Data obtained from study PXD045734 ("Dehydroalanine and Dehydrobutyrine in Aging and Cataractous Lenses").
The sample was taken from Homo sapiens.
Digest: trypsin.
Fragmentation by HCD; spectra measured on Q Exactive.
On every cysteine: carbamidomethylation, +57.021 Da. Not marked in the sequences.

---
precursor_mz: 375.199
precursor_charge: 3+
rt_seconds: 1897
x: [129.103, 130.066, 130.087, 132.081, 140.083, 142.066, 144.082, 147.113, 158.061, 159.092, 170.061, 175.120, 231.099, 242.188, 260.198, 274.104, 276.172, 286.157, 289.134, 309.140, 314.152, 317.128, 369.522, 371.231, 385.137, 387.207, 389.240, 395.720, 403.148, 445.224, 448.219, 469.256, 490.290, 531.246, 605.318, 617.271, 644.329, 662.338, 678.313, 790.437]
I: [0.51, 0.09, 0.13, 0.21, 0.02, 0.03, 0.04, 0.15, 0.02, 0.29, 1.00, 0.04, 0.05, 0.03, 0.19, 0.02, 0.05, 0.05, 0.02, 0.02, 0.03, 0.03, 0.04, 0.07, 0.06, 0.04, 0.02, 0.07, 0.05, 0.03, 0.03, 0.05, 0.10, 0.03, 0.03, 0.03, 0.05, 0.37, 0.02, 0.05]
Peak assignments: 129.103 is y1-H2O; 130.087 is y1-NH3; 147.113 is y1; 159.092 is Imm-W; 231.099 is int TE; 242.188 is y2-H2O; 260.198 is y2; 274.104 is int GN(deam)T; 276.172 is int FK; 309.140 is b5-NH3^2; 369.522 is p-NH3^3; 371.231 is y3-H2O; 387.207 is y7-NH3^2; 389.240 is y3; 395.720 is y7^2; 403.148 is int GN(deam)TE; 445.224 is b3-NH3; 448.219 is int FKGN(deam); 469.256 is y8^2; 490.290 is y4; 605.318 is y5; 617.271 is b5-NH3; 644.329 is y6-H2O; 662.338 is y6; 790.437 is y7
Best candidate: WFKGN(deam)TELK
Conf.: 0.99
Theoretical neutral mass: 1122.5710 Da
Share of listed intensity explained: 59%
Backbone bonds with an ion: 8 of 8
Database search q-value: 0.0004
Protein: Cell adhesion molecule 1 (CADM1, Q9BY67)
Position in protein: 179-187
Taxon: Homo sapiens